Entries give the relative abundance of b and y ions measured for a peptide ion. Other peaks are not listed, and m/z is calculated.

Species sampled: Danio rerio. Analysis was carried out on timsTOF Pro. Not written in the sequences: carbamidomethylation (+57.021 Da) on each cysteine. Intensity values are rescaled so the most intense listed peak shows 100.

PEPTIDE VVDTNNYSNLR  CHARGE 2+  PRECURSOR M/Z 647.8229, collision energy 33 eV
288.203 20 y2
314.171 26 b3
402.246 29 y3
415.219 7 b4
489.278 75 y4
643.305 21 b6
652.341 100 y5
766.384 35 y6
880.427 35 y7
981.475 41 y8
1007.443 6 b9
1096.502 15 y9

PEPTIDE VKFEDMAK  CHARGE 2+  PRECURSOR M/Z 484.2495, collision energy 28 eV
218.150 11 y2
228.171 3 b2
349.190 28 y3
375.239 20 b3
464.217 44 y4
504.282 22 b4
593.260 49 y5
619.309 3 b5
740.328 100 y6
750.349 3 b6
821.386 15 b7
868.423 13 y7

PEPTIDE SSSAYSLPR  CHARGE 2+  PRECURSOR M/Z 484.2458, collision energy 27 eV
272.172 44 y2
333.140 24 b4
385.256 55 y3
472.288 100 y4
496.204 20 b5
583.236 15 b6
635.351 78 y5
706.388 85 y6
793.420 33 y7
880.452 44 y8

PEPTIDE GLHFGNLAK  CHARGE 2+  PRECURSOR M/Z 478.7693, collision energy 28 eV
308.172 96 b3
331.234 41 y3
455.240 48 b4
502.298 36 y5
626.305 67 b6
649.367 100 y6
739.389 49 b7
786.426 61 y7
810.426 75 b8